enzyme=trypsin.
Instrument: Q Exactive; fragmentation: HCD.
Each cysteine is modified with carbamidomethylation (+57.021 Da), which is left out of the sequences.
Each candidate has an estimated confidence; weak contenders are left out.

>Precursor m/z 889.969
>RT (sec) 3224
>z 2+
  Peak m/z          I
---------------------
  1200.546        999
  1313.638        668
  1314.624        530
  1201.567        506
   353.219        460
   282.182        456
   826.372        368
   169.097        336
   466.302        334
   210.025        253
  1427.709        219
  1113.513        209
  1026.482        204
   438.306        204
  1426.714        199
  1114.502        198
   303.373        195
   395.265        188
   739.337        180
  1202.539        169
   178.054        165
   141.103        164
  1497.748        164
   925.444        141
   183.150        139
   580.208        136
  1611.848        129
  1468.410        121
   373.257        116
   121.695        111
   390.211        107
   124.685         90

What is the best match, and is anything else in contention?
  APLALLSSTVSGYEGTGR, 0.99

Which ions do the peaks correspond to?
1200.546 is y12, 1313.638 is y13, 353.219 is b4, 282.182 is b3, 826.372 is y8, 169.097 is b2, 466.302 is b5, 1427.709 is y14 isotope, 1113.513 is y11, 1026.482 is y10, 438.306 is a5, 1426.714 is y14, 395.265 is PLAL internal, 739.337 is y7, 141.103 is a2, 1497.748 is y15, 925.444 is y9, 390.211 is y4

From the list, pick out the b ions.
b2, b3, b4 and b5.